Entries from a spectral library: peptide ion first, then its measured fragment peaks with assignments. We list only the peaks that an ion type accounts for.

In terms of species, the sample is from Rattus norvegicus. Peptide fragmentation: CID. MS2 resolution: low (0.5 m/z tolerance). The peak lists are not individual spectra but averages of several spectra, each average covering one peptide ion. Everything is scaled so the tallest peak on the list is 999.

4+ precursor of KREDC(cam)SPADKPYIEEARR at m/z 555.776
388.20 : 143 = y9+++
482.60 : 999 = y12+++
517.40 : 550 = y8++
530.30 : 328 = b9++
581.60 : 726 = y9++
639.10 : 353 = y10++
674.50 : 305 = y11++
722.90 : 803 = y12++
758.40 : 116 = b6-H2O
845.50 : 127 = b14++
Confidence: 99%